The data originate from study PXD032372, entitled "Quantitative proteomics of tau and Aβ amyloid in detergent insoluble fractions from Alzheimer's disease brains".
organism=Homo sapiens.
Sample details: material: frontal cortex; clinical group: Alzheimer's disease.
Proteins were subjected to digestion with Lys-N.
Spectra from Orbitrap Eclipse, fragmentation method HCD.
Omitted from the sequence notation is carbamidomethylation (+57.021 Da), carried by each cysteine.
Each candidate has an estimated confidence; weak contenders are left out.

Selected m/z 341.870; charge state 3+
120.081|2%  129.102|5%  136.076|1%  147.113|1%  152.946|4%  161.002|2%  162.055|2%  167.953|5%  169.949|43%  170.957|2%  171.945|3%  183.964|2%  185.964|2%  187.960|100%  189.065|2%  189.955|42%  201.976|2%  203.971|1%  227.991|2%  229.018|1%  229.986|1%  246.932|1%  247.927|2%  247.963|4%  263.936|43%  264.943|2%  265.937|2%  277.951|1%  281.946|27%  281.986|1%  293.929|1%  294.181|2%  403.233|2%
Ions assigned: y(1) 147.113 | y(2) 294.181 | b(2)++ 129.102 | b(3)-NH3 403.233 | immonium F 120.081 | immonium Y 136.076
Plausible peptides:
- KKYPNVFK (0.85)
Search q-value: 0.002 | Species: Homo sapiens | Observed mass: 1022.588 Da | Order taken from the database: Y3-V6